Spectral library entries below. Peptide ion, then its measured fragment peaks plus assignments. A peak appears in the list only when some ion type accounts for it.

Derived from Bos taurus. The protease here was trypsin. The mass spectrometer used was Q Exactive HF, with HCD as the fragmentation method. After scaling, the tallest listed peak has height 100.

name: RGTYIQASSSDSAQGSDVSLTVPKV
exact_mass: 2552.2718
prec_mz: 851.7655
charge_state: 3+
mz: [246.181, 343.234, 388.144, 442.299, 543.353, 591.320, 719.382, 743.462, 790.416, 877.449, 964.475, 1101.615, 1212.639, 1296.616, 1324.604]
intensity: [12, 100, 6, 12, 6, 15, 25, 12, 19, 19, 10, 30, 8, 7, 14]
annotation: ["y2", "y3", "int. QGSD", "y4", "y5", "b5", "b6", "y7", "b7", "b8", "b9", "y11", "y12-NH3", "a13", "b13"]
Confidence in the match: 99%

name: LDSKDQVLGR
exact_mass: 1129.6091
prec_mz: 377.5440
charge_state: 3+
mz: [143.118, 157.109, 158.092, 171.113, 175.119, 198.124, 201.123, 211.108, 215.114, 216.135, 229.116, 232.140, 244.093, 244.128, 313.150, 328.197, 331.161, 343.163, 345.224, 399.726, 408.243, 426.237, 444.296, 446.188, 451.757, 500.759, 509.273, 555.330, 572.352, 670.350, 687.379, 815.474]
intensity: [8, 3, 12, 6, 55, 6, 23, 5, 9, 19, 13, 43, 9, 5, 11, 9, 12, 7, 69, 15, 17, 3, 27, 8, 24, 5, 23, 16, 46, 6, 100, 7]
annotation: ["int. LG-CO", "y1-H2O", "y1-NH3", "int. LG", "y1", "int. SK-H2O", "a2", "b2-H2O", "y2-NH3", "int. SK", "b2", "y2", "int. DQ", "int. KD", "int. DSK-H2O", "y3-NH3", "int. DSK", "int. DQV", "y3", "y7-NH3 2+", "y7 2+", "b4-H2O", "y4", "int. DSKD", "y8 2+", "y9-NH3 2+", "y9 2+", "y5-NH3", "y5", "y6-NH3", "y6", "y7"]
Confidence in the match: 99%

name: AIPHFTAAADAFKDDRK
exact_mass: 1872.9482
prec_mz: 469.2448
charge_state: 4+
mz: [147.112, 157.134, 185.129, 303.214, 418.239, 440.234, 531.601, 533.265, 568.793, 661.360, 728.365, 808.421, 880.474]
intensity: [14, 100, 21, 10, 13, 5, 5, 17, 6, 19, 12, 7, 5]
annotation: ["y1", "a2", "b2", "y2", "y3", "y7 2+", "y14 3+", "y4", "y10 2+", "y5", "y13 2+", "y6", "b9"]
Confidence in the match: 99%